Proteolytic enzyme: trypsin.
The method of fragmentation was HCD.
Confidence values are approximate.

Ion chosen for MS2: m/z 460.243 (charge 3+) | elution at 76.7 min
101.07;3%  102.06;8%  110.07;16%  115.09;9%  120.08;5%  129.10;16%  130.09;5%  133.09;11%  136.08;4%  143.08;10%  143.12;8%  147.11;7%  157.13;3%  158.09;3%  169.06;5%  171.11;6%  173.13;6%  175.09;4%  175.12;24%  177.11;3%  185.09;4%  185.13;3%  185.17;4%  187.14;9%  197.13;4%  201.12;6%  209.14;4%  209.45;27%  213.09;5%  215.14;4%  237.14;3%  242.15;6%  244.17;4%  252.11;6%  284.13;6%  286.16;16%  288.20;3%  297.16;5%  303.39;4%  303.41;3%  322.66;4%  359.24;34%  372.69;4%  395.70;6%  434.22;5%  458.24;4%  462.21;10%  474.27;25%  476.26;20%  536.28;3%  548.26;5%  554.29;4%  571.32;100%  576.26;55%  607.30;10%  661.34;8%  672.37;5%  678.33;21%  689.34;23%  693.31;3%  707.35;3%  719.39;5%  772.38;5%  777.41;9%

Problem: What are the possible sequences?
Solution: EGGVHNLTPDALR
P(correct): 0.99

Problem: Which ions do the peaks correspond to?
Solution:
102.06: a1
110.07: H immonium
157.13: int(AL-28)
158.09: y1-17
169.06: b2-18
175.12: y1
185.09: int(PD-28)
185.13: int(AL)
187.14: int(LT-28)
197.13: int(LT-18)
209.14: int(VH-28)
213.09: int(PD)
215.14: int(LT)
237.14: int(VH)
252.11: int(HN)
284.13: int(PDA)
286.16: y5(2+)
288.20: y2
359.24: y3
395.70: b8-18(2+)
462.21: b5-18
474.27: y4
554.29: y5-17
571.32: y5
576.26: b6-18
672.37: y6
689.34: b7-18
707.35: b7

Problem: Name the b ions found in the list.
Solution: b7.